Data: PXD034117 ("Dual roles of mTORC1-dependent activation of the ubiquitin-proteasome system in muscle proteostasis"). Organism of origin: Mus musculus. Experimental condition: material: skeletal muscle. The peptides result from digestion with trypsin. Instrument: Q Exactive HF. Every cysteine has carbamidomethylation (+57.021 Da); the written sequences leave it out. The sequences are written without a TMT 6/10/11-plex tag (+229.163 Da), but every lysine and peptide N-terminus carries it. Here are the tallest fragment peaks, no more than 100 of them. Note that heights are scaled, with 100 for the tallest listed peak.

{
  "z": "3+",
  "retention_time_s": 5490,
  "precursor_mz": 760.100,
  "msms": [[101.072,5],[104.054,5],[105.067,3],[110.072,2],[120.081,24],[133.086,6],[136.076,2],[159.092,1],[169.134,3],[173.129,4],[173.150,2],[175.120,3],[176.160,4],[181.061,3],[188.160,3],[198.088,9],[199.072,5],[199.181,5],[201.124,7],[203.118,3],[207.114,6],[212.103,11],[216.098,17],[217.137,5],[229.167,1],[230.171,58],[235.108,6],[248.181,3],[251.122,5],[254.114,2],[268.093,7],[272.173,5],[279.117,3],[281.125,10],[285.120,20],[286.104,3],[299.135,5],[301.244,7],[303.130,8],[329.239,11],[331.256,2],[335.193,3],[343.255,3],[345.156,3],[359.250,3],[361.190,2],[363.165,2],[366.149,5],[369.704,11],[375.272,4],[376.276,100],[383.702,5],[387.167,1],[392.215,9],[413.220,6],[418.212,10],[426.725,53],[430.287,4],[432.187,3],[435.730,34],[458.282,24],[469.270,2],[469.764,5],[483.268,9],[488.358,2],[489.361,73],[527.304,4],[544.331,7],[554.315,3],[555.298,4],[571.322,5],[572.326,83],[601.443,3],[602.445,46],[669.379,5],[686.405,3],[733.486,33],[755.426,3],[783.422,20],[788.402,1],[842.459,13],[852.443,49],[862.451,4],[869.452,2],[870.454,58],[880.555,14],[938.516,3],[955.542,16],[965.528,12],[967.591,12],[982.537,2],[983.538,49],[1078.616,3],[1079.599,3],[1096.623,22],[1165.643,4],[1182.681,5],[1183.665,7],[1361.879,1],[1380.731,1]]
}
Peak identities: y1 = 376.276; y2 = 489.361; y3 = 602.445; y4 = 733.486; y5 = 880.555; y6 = 967.591; y8 = 1182.681; b1 = 329.239; b2 = 458.282; b3 = 572.326; b4 = 669.379; b5 = 783.422; b6 = 870.454; b7 = 983.538; b8 = 1096.623; b9 = 1183.665; y1-NH3 = 359.250; b3-H2O = 554.315; b3-NH3 = 555.298; b6-H2O = 852.443; b7-H2O = 965.528; b8-H2O = 1078.616; b8-NH3 = 1079.599; b9-H2O = 1165.643; b11-H2O = 1380.731; a1 = 301.244; a2 = 430.287; a3 = 544.331; a5 = 755.426; a6 = 842.459; a7 = 955.542; SL-CO internal = 173.129; SQ-H2O internal = 198.088; SL internal = 201.124; SF-CO internal = 207.114; NP internal = 212.103; SQ internal = 216.098; SF internal = 235.108; FM-CO internal = 251.122; FM internal = 279.117; PNS-H2O internal = 281.125; SQS-H2O internal = 285.120; PNS internal = 299.135; SQS internal = 303.130; QSF-H2O internal = 345.156; QSF internal = 363.165; SFM internal = 366.149; imm(Q) = 101.072; imm(M) = 104.054; imm(F) = 120.081; whole tag = 230.171
Rank 1: VENPNSLISQSFMLLK 90%
Modifications: only the fixed ones
Elemental formula: C97[13C]8H174N22[15N]2O29S
Calculated mass: 2277.2808 Da
Backbone bonds with an ion: 15 of 15
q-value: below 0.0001
Protein's organism: Mus musculus
Residues the ladder does not order: none